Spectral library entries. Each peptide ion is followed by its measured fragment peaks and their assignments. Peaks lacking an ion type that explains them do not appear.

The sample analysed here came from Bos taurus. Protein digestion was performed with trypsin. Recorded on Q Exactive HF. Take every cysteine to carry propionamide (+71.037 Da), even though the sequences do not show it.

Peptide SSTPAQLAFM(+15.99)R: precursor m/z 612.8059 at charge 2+
	[86.097,100] = immonium L/I
	[101.071,18] = immonium Q
	[120.081,67] = immonium F
	[175.119,35] = y1
	[258.108,30] = b3-18
	[297.156,30] = PAQ internal
	[443.253,17] = y8-64^2+
	[475.250,71] = y8^2+
	[516.766,22] = y9-18^2+
	[540.259,20] = y4
	[653.341,18] = y5
	[781.404,41] = y6
	[852.436,17] = y7
	[885.492,28] = y8-64
	[949.486,34] = y8
P(correct): 0.99

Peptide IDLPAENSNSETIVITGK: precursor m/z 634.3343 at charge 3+
	[147.113,33] = y1
	[169.097,41] = PA internal
	[201.124,27] = a2
	[204.133,61] = y2
	[229.118,100] = b2
	[298.140,38] = PAE internal
	[305.181,81] = y3
	[342.203,32] = b3
	[418.264,76] = y4
	[517.336,67] = y5
	[630.414,29] = y6
	[731.460,55] = y7
	[860.508,32] = y8
P(correct): 0.99

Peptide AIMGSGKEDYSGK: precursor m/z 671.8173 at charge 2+
	[104.053,36] = immonium M
	[129.103,37] = y1-18
	[130.087,12] = y1-17
	[157.134,100] = a2
	[185.129,62] = b2
	[186.125,12] = y2-18
	[454.231,15] = y4
	[514.234,30] = y10^2+
	[579.758,89] = y11^2+
	[662.811,15] = precursor-18^2+
	[698.306,15] = y6
	[883.419,19] = y8
	[970.457,14] = y9
	[1027.460,50] = y10
	[1158.507,44] = y11
P(correct): 0.99

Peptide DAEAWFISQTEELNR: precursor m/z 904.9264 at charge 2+
	[159.077,12] = a2
	[159.092,16] = immonium W
	[175.119,8] = y1
	[187.071,28] = b2
	[201.087,16] = AE internal
	[258.123,5] = AW internal
	[289.161,12] = y2
	[298.105,5] = b3-18
	[306.159,8] = WF-28 internal
	[316.114,44] = b3
	[334.155,6] = WF internal
	[387.151,48] = b4
	[402.245,12] = y3
	[405.190,8] = AWF internal
	[531.286,12] = y4
	[545.238,10] = a5
	[573.230,17] = b5
	[660.326,14] = y5
	[692.308,5] = a6
	[720.298,16] = b6
	[761.373,21] = y6
	[833.382,7] = b7
	[889.432,14] = y7
	[958.457,7] = y8-18
	[959.447,5] = y8-17
	[976.467,100] = y8
	[1089.552,64] = y9
	[1236.621,75] = y10
P(correct): 0.99